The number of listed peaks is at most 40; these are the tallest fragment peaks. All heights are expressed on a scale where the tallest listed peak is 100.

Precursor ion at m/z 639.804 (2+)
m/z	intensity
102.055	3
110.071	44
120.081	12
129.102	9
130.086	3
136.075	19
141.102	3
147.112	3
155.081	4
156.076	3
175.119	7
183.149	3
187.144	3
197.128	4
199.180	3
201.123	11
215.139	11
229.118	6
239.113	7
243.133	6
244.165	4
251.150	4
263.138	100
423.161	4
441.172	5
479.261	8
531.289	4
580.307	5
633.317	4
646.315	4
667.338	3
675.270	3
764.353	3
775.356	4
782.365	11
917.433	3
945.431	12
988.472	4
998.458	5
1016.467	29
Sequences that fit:
1) DLLHTSDYAPF [0.99]
Monoisotopic mass: 1277.5928 Da
Intensity explained: 76%
Protein: Trehalose-phosphatase (Bm1_08695, A8NS89)
Neutral mass: 1277.593 Da
Specificity: one end was not made by the enzyme
Matched peaks: 110.07 imm(H) | 120.08 imm(F) | 136.08 imm(Y) | 201.12 a2 | 229.12 b2 | 239.11 internal-HT | 251.15 internal-LH | 263.14 y2 | 441.17 internal-HTSD | 479.26 b4 | 580.31 b5 | 667.34 b6 | 764.35 b7-H2O | 782.37 b7 | 917.43 a8 | 945.43 b8 | 988.47 a9 | 998.46 b9-H2O | 1016.47 b9

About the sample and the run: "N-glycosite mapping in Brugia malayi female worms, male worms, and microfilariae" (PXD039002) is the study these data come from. Source species: Brugia malayi. The study maps N-linked glycosylation sites across the proteome of the filarial parasite Brugia malayi at three host stages: adult female worms, adult male worms and microfilariae. Tryptic peptides were deglycosylated with PNGase F in 18O water, either without enrichment (total) or after Fbs1-GYR enrichment of N-glycopeptides. Each stage sample was a pooled lysate analysed in technical triplicate. Experimental condition: material: microfilariae; time: microfilariae; treatment: PNGase F deglycosylation in 18O water; extract: total tryptic peptides (no enrichment). Proteolysis was carried out with trypsin. Data were collected with HCD fragmentation on Q Exactive.